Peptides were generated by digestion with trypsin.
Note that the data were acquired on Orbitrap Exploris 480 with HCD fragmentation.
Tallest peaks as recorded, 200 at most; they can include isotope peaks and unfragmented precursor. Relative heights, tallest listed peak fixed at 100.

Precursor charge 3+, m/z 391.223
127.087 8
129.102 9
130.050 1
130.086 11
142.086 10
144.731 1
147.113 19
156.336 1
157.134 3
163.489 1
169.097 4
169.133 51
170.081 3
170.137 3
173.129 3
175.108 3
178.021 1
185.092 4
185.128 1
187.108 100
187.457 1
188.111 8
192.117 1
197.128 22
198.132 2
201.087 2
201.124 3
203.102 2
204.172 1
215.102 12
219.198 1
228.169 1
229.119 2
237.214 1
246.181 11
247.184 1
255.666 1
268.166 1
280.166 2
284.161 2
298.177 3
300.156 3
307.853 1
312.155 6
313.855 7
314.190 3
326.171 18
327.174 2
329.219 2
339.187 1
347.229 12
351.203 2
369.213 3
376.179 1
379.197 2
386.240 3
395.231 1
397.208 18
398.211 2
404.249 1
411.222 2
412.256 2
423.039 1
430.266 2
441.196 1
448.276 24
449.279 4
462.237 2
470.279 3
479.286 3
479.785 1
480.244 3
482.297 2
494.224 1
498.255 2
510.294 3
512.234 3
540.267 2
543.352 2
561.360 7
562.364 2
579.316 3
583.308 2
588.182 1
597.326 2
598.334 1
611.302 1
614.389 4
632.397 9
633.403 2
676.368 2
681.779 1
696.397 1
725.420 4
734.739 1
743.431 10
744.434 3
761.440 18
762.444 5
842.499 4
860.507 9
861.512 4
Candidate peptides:
#1 DVPVEALTTVK: very high, 99%
Matched intensity: 82%; Cleavages seen: 9 of 10; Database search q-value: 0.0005; Precursor neutral mass: 1170.647 Da; Order not fixed by the main ion series: D1-V2
Peak labels:
- y1-H2O, 129.10
- y1-NH3, 130.09
- y1, 147.11
- int. AL-CO, 157.13
- int. VP-CO, 169.13
- int. VP-CO M+1, 170.14
- int. TV-CO, 173.13
- int. TT-CO, 175.11
- int. TT-H2O, 185.09
- int. AL, 185.13
- a2, 187.11
- a2 M+1, 188.11
- int. VP, 197.13
- int. VP M+1, 198.13
- int. EA, 201.09
- int. TV, 201.12
- int. TT, 203.10
- b2, 215.10
- y2-H2O, 228.17
- int. VE, 229.12
- y2, 246.18
- y2 M+1, 247.18
- a3, 284.16
- int. VEA, 300.16
- b3, 312.16
- int. PVE, 326.17
- int. PVE M+1, 327.17
- y3-H2O, 329.22
- y3, 347.23
- int. PVEA, 397.21
- int. PVEA M+1, 398.21
- b4, 411.22
- y4-H2O, 430.27
- y4, 448.28
- y4 M+1, 449.28
- y9-H2O^2+, 470.28
- y9^2+, 479.29
- y9^2+ M+1, 479.79
- int. PVEAL, 510.29
- b5, 540.27
- y5-H2O, 543.35
- y5, 561.36
- y5 M+1, 562.36
- a6, 583.31
- b6, 611.30
- y6-H2O, 614.39
- y6, 632.40
- y6 M+1, 633.40
- y7-H2O, 743.43
- y7-H2O M+1, 744.43
- y7, 761.44
- y7 M+1, 762.44
- y8-H2O, 842.50
- y8, 860.51
- y8 M+1, 861.51